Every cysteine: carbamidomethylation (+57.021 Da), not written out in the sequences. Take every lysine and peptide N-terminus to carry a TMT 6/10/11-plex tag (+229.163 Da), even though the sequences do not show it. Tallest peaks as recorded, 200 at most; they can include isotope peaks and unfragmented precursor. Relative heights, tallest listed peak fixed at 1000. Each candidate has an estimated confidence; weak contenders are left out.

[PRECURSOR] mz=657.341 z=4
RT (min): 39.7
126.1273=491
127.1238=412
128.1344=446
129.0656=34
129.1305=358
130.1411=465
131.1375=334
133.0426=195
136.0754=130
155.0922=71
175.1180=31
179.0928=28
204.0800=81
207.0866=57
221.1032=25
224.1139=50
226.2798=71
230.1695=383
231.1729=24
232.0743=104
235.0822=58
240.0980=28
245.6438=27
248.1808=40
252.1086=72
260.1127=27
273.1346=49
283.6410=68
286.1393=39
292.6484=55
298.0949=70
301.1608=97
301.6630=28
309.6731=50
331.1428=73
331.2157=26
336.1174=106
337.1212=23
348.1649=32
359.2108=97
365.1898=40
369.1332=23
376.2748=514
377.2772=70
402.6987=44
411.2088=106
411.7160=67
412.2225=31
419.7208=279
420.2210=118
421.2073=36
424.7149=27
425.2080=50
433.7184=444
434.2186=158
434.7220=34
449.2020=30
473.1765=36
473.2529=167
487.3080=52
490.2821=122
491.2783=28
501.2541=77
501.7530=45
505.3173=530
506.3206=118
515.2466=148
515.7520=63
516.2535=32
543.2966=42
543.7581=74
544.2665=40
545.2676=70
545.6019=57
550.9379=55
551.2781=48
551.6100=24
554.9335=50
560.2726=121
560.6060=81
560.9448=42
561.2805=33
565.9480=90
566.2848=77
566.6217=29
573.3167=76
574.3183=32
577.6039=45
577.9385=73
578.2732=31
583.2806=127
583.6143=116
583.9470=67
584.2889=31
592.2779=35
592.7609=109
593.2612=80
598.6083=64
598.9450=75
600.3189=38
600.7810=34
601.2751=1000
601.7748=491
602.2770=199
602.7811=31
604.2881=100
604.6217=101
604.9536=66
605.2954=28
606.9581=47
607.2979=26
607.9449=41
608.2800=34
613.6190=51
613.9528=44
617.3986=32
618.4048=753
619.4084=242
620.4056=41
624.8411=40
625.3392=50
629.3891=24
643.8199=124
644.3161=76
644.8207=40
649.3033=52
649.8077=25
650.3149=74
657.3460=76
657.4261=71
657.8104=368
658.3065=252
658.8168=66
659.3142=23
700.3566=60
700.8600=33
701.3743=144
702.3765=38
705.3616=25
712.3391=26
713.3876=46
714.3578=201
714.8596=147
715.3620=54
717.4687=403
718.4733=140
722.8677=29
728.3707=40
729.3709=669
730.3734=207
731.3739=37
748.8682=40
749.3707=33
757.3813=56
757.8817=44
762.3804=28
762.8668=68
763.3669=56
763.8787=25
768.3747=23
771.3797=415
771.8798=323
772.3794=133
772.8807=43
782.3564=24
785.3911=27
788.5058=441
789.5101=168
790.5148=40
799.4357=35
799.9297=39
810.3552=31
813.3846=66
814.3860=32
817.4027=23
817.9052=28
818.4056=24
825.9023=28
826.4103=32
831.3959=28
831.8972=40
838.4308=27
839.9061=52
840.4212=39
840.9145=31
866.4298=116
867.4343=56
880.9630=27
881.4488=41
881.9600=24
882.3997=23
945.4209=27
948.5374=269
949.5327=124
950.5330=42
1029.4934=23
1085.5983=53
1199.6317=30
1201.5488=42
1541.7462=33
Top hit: ENQQHYGDLLNHCAVLEK (high, 99%)
Modifications: only the fixed ones | Matched intensity: 72% | Backbone bonds with an ion: 15 of 17 | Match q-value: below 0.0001 | Species: Homo sapiens | Precursor neutral mass: 2625.335 Da | Order not shown by the fragments: none
Ion assignments:
ion	m/z
y1	376.2748
y2	505.3173
y3	618.4048
y4	717.4687
y5	788.5058
y6	948.5374
y7	1085.5983
y7^2	543.2966
y8	1199.6317
y8^2	600.3189
y12^2	799.4357
y13^2	880.9630
b1	359.2108
b2	473.2529
b4	729.3709
b5	866.4298
b5^2	433.7184
b6	1029.4934
b6^2	515.2466
b7^2	543.7581
b8	1201.5488
b8^2	601.2751
b10^2	714.3578
b11	1541.7462
b11^2	771.3797
b12^2	839.9061
b12^3	560.2726
b13^3	613.6190
y2-H2O	487.3080
b4-NH3	712.3391
b5-H2O^2	424.7149
b5-NH3^2	425.2080
b8-H2O^2	592.2779
b8-NH3^2	592.7609
b9-NH3^2	649.3033
b10-H2O^2	705.3616
b11-H2O^2	762.3804
b11-NH3^2	762.8668
b12-NH3^2	831.3959
a1	331.2157
a3	573.3167
a4	701.3743
a5	838.4308
internal CA-CO	204.0800
internal NH-CO	224.1139
internal CA	232.0743
internal NH	252.1086
internal GDL	286.1393
internal HC	298.0949
internal CAV	331.1428
internal YGD	336.1174
internal LNH	365.1898
internal HCA	369.1332
internal YGDL	449.2020
internal HYGD	473.1765
imm(C(cam))	133.0426
imm(Y)	136.0754
cleaved tag	230.1695
tag reporter	126.1273
tag reporter	127.1238
tag reporter	128.1344
tag reporter	129.1305
tag reporter	130.1411
tag reporter	131.1375
cleaved tag isotope	231.1729
internal YGD isotope	337.1212
y1 isotope	377.2772
b5^2 isotope	434.2186
b5^2 2nd isotope	434.7220
y2 isotope	506.3206
b6^2 isotope	515.7520
b6^2 2nd isotope	516.2535
b12^3 isotope	560.6060
b12^3 2nd isotope	560.9448
b12^3 3rd isotope	561.2805
a3 isotope	574.3183
b8-NH3^2 isotope	593.2612
b8^2 isotope	601.7748
b8^2 2nd isotope	602.2770
b8^2 3rd isotope	602.7811
b13^3 isotope	613.9528
y3 isotope	619.4084
b9-NH3^2 isotope	649.8077
a4 isotope	702.3765
b10^2 isotope	714.8596
b10^2 2nd isotope	715.3620
y4 isotope	718.4733
b4 isotope	730.3734
b4 2nd isotope	731.3739
b11-NH3^2 isotope	763.3669
b11^2 isotope	771.8798
b11^2 2nd isotope	772.3794
b11^2 3rd isotope	772.8807
y5 isotope	789.5101
y5 2nd isotope	790.5148
b12-NH3^2 isotope	831.8972
b5 isotope	867.4343
y6 isotope	949.5327
y6 2nd isotope	950.5330

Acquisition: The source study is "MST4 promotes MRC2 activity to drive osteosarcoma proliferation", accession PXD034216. The sample derives from Homo sapiens. Conditions of this sample: strain: SaOS-2; material: osteosarcoma cells; tmt mix: MST4 overexpression and empty vector control, three replicates each. enzyme=trypsin. Instrument and fragmentation method: Orbitrap Fusion, HCD.